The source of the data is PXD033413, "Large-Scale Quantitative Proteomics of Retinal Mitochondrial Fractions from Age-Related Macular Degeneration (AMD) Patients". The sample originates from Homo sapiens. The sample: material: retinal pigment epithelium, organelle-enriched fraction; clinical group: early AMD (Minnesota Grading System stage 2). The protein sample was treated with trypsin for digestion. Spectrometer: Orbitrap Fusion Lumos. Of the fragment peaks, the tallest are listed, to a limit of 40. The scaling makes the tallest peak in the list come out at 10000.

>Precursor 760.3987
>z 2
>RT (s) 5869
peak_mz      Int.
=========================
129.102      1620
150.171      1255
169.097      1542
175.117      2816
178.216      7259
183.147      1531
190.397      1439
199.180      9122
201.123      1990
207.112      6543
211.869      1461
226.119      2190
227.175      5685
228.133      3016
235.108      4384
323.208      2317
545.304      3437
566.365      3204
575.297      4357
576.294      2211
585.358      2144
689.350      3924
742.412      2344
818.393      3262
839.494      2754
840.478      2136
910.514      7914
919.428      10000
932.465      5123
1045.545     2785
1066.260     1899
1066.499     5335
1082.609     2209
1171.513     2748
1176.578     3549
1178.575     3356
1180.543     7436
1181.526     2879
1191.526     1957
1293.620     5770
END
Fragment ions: 175.117 [y1], 575.297 [y5], 689.350 [y6], 818.393 [y7], 919.428 [y8], 1066.499 [y9], 1180.543 [y10], 1293.620 [y11], 227.175 [b2], 199.180 [a2]
Match: LIINFTENPAMTR
Assignment confidence: high, 99%
Calculated monoisotopic mass: 1518.7864 Da; Mass error: -2.4 ppm; Explained intensity: 39%; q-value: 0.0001; Organism: Homo sapiens; Observed mass: 1518.783 Da; Order not fixed by the main ion series: P9-T12